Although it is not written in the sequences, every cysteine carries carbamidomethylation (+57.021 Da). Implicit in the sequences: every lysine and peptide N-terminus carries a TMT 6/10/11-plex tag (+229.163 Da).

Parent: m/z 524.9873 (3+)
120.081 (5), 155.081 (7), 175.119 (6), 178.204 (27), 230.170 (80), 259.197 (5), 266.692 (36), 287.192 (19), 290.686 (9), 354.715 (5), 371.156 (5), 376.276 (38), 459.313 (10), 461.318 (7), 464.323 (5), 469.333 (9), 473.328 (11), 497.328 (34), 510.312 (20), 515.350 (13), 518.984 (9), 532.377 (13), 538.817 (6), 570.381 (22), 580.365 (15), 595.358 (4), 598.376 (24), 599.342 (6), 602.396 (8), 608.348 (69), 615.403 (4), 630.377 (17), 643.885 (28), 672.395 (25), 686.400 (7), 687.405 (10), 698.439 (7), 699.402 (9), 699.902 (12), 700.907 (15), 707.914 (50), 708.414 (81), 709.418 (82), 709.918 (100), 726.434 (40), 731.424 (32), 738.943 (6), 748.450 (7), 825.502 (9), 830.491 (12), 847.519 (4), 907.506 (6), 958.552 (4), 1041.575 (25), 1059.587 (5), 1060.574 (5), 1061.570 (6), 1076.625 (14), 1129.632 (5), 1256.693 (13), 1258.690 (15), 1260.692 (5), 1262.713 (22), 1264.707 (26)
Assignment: GPLTQVTDRK
ID confidence: secure, 99%
Other possibilities: nothing close
Mass error: -0.0 ppm | Explained intensity: 43% | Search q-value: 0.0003 | From protein: Bifunctional polynucleotide phosphatase/kinase (Pnkp, Q9JLV6) | Order not fixed by the main ion series: T7-D8
Labelled peaks:
cleaved tag 230.170
b5 726.434
y1 376.276
y2++ 266.692
b3 497.328
y4-NH3 731.424
y9++ 643.885
b8 1041.575
b4 598.376
a4 570.381
b1 287.192
y3-NH3 630.377
b4-H2O 580.365
y7 1076.625
y2-NH3 515.350
y2 532.377
y5-NH3 830.491
b6 825.502
a3 469.333
parent-H2O+++ 518.984
a5 698.439
y4 748.450
b9++ 599.342
y7++ 538.817
a1 259.197
y8++ 595.358
y5 847.519
y6-NH3 958.552

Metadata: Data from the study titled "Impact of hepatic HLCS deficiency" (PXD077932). The sample analysed here came from Mus musculus. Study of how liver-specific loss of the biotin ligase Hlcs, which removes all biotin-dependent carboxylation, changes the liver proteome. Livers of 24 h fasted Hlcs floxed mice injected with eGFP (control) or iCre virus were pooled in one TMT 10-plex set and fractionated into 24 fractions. Digested with trypsin. Peptides were fragmented with HCD and the spectra were recorded on Orbitrap Fusion Lumos.